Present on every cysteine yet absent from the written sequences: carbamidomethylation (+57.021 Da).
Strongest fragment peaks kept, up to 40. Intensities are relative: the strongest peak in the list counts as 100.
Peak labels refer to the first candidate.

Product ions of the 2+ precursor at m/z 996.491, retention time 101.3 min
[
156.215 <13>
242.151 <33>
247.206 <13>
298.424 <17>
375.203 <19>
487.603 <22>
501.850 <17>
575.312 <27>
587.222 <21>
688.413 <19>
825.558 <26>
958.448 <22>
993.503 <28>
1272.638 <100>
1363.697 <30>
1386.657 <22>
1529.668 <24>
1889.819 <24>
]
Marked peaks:
b2+	242.151
y13+	1363.697
y9+	993.503
y5+	575.312
y3+	375.203
What it could be:
1. IQEEEAEGISSMLSLNNK	very likely
Elemental formula: C82H138N22O33S
Monoisotopic mass: 1990.9517 Da
From protein: Inositol 1,4,5-trisphosphate-gated calcium channel ITPR3 (Itpr3, P70227)
Residues: 2076-2093
Neutral mass: 1990.967 Da
Order not shown by the fragments: I1-Q2, A6-I9, S10-L13, S14-L15, N16-K18

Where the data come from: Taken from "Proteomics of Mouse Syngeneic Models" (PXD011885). Source organism: Mus musculus. Sample conditions: strain: EL4; tumor type: T cell lymphoma; extract: membrane-enriched fraction. The sample was digested using trypsin. Spectra from Q Exactive, fragmentation method HCD.